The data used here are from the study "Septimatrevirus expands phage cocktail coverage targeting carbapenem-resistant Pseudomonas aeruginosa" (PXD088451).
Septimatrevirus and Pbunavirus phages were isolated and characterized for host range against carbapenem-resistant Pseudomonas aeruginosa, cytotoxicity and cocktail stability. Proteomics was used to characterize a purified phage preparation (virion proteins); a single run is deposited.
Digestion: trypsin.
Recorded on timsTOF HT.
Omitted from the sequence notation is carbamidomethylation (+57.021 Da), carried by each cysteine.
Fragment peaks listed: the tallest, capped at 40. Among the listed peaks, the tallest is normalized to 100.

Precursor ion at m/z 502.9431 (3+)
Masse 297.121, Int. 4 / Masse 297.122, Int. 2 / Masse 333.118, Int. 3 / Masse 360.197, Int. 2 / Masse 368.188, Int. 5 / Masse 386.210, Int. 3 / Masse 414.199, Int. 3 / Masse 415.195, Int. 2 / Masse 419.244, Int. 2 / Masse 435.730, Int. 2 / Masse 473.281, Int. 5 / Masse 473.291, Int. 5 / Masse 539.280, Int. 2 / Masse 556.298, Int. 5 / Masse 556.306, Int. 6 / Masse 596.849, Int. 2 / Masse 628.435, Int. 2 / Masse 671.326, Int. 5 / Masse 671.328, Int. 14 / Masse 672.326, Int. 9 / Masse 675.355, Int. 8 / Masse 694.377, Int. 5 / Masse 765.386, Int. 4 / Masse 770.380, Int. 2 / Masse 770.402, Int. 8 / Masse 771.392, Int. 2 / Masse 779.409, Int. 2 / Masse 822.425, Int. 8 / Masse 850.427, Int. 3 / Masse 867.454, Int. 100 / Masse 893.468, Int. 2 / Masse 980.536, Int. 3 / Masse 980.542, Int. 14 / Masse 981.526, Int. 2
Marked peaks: 419.244 [y3] | 556.306 [y4] | 671.328 [y5] | 770.402 [y6] | 867.454 [y7] | 980.536 [y8] | 596.849 [y10^2+] | 414.199 [b5] | 539.280 [y4-NH3] | 850.427 [y7-NH3] | 297.121 [b4-H2O] | 672.326 [y5 isotope]
Top candidate: EGGAVIIPVDHIMR
Estimated probability: 99%
Other possibilities: -
Theoretical neutral mass: 1505.8024 Da
Precursor error: +3.3 ppm
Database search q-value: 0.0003
Protein: Uncharacterized protein (A0A6M4B9U1)
Position in protein: 119-132
Residues whose order the peaks leave open: E1-A4, I12-R14